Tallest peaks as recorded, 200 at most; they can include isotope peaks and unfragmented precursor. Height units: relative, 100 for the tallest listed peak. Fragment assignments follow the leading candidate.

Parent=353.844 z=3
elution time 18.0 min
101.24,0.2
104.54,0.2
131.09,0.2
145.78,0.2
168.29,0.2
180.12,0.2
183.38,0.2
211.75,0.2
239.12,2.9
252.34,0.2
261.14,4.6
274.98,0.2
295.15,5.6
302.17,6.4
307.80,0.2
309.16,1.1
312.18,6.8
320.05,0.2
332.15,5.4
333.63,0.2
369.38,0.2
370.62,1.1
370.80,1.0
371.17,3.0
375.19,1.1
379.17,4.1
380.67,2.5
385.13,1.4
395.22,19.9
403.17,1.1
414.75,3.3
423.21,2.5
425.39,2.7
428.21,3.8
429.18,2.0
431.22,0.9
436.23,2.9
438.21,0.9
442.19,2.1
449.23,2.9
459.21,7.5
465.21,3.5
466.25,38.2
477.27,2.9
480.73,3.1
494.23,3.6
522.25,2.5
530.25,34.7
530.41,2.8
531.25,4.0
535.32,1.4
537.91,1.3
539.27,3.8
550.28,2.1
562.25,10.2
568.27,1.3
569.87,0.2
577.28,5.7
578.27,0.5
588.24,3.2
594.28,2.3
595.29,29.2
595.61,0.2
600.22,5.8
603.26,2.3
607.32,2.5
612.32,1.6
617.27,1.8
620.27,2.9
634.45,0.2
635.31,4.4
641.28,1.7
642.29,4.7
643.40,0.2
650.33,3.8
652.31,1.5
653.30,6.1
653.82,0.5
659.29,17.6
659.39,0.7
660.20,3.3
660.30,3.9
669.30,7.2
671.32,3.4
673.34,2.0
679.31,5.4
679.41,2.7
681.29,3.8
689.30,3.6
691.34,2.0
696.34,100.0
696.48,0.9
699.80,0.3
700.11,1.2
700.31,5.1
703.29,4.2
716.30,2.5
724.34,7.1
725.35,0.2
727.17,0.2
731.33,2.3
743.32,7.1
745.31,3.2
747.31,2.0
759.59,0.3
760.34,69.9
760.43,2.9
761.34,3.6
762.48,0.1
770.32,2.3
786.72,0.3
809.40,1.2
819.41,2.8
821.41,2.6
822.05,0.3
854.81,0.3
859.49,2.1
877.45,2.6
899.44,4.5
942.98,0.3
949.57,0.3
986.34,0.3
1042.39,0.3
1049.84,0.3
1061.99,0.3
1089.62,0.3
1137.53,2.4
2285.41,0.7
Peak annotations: y2 +HR 312.18; y3 +M(+15.99) 459.21; y4 +A 530.25; y5 +E 659.29; y6 +T 760.34; y6++ 380.67; y8++ +SI 480.73; y2-NH3 295.15; y3-NH3 442.19; y5-H2O 641.28; y6-CH4SO 696.34; y6-NH3 743.32; y7-H2O++ 428.21; b8-CH4SO 821.41; int SITE 431.22; y4 iso1 531.25; y5 iso1 660.30; y6 iso1 761.34
Suggested sequence: VSITEAM(+15.99)HR (high, 99%)
Mods: oxidation on M7; Matched intensity: 47%; Backbone bonds with an ion: 6 of 8; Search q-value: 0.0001; Source protein: Plectin (PLEC, Q15149); Observed mass: 1058.510 Da

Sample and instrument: Organism: Homo sapiens. Conditions of this sample: material: esophageal biopsy. Digestion enzyme: trypsin. The experiment used timsTOF Pro 2 as its mass spectrometer.